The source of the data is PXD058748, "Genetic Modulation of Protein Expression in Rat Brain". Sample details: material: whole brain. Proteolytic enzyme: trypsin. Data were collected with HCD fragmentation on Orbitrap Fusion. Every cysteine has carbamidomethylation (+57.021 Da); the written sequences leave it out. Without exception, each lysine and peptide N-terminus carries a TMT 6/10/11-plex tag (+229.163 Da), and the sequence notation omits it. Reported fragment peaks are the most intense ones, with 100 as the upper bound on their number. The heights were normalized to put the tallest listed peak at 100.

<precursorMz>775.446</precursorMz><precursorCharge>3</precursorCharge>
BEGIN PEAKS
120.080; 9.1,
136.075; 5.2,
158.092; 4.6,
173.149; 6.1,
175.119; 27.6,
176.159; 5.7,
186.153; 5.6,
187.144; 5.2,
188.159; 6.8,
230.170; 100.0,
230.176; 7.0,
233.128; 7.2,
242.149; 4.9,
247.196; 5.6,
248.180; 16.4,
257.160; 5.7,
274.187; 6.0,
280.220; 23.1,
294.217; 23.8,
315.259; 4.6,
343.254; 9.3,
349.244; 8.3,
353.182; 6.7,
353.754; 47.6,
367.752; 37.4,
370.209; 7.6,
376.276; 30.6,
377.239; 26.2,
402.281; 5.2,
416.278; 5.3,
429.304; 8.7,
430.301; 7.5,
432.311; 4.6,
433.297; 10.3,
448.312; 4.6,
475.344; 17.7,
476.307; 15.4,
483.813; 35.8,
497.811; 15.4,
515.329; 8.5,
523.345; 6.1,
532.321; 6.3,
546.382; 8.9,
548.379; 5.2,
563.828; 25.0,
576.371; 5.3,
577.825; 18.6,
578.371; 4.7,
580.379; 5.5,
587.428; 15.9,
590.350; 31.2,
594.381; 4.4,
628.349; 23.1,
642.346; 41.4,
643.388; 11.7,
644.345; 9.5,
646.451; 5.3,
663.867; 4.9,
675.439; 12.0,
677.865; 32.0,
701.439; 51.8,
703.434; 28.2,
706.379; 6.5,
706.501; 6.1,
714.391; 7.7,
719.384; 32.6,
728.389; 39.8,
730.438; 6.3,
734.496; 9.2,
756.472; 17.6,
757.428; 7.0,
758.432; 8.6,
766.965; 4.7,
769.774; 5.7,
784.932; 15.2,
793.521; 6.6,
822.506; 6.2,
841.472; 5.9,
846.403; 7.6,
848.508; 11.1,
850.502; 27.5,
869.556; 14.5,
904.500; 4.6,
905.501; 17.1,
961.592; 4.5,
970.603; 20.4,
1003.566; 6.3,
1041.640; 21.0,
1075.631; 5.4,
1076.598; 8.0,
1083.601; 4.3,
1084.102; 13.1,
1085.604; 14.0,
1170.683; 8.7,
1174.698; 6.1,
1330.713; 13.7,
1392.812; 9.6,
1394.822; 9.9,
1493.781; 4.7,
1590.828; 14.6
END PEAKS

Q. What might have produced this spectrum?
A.
* KFPYCEATLLQQLVR, probability 99%

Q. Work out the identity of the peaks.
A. cleaved tag at 230.170, b6(2+) at 642.346, b8(2+) at 728.389, b2(2+) at 367.752, b8-H2O(2+) at 719.384, b7(2+) at 677.865, y1 at 175.119, b1(2+) at 294.217, y9 at 1041.640, y8 at 970.603, b5(2+) at 577.825, y6 at 756.472, b11(2+) at 905.501, b1 at 587.428, b4(2+) at 497.811, b9(2+) at 784.932, y13 at 1590.828, y7 at 869.556, y11 at 1330.713, y5 at 643.388, b2 at 734.496, imm(F) at 120.080, y10 at 1170.683, y4 at 515.329, int(LQQ) at 370.209, a2 at 706.501, y2 at 274.187, b10(2+) at 841.472, p-NH3(3+) at 769.774, y2-NH3 at 257.160, b3(2+) at 416.278, imm(Y) at 136.075, y12 at 1493.781, y1-NH3 at 158.092
Likely co-fragmented peptide: FVNLFPEVK (2+, m/z 775.97): y1 at 376.276, y2 at 475.344, b2 at 476.307, b3 at 590.350, y4 at 701.439, b4 at 703.434, y5 at 848.508, b5 at 850.502, y6 at 961.592, y7 at 1075.631, b7 at 1076.598, y8 at 1174.698